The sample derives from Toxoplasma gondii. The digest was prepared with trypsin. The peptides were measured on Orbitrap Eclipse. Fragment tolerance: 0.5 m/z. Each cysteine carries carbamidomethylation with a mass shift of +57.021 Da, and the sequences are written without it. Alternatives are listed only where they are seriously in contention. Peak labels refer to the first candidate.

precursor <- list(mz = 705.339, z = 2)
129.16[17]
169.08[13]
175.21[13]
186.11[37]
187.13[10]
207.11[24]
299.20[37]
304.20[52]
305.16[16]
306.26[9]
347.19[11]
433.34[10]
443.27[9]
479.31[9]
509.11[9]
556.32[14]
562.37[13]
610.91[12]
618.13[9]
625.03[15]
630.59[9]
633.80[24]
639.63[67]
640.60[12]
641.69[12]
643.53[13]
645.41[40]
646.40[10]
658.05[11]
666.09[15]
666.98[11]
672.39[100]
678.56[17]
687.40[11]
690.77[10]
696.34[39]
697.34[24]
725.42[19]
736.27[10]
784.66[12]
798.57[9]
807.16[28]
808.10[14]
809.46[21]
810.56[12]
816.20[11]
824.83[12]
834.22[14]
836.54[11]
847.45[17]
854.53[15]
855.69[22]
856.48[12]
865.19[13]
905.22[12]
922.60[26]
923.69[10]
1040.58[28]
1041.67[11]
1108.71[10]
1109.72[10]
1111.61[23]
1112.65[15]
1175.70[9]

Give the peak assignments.
y1-H2O: 129.16
b2-NH3: 169.08
b2: 186.11
b3: 299.20
y4: 433.34
b5: 556.32
y5: 562.37
parent-H2O²⁺: 696.34
y6: 725.42
y7: 854.53
y8: 1040.58
y8 M+1: 1041.67
y9: 1111.61
y9 M+1: 1112.65

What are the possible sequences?
ANLAWEYETANK
Match confidence: very strong
Alternative assignments: none